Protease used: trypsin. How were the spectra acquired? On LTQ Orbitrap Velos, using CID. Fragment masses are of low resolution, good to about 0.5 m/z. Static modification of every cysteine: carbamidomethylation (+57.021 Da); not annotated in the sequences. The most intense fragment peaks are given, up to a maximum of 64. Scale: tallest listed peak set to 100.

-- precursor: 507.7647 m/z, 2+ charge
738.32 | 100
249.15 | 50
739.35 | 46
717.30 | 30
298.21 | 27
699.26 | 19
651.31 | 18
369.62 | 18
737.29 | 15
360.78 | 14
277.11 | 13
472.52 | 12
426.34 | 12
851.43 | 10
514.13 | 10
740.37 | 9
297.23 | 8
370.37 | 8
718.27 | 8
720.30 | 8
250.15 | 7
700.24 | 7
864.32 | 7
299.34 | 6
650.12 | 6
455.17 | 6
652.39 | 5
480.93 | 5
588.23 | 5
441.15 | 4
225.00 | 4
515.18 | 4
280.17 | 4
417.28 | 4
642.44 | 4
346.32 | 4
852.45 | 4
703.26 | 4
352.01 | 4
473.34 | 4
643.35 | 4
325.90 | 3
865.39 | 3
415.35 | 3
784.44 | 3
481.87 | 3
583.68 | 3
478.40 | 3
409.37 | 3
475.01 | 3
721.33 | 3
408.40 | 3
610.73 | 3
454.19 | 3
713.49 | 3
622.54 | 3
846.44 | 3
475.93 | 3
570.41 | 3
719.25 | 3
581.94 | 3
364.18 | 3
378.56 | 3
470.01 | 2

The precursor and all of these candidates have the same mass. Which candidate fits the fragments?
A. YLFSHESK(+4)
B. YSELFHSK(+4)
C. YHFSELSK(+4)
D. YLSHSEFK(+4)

Result: D, YLSHSEFK(+4). Count the b and y ions that match: 6 for A, 3 for B, 3 for C and 13 for D.

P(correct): 99%
Peaks accounted for:
  298.21 y2
  514.13 y4
  651.31 y5
  738.32 y6
  369.62 y6++
  851.43 y7
  426.34 y7++
  277.11 b2
  364.18 b3
  588.23 b5
  717.30 b6
  864.32 b7
  280.17 y2-H2O
  720.30 y6-H2O
  360.78 y6-H2O++
  699.26 b6-H2O
  846.44 b7-H2O
  249.15 a2
  515.18 y4 isotope
  652.39 y5 isotope
  700.24 b6-H2O isotope
  718.27 b6 isotope
  739.35 y6 isotope
  852.45 y7 isotope
  865.39 b7 isotope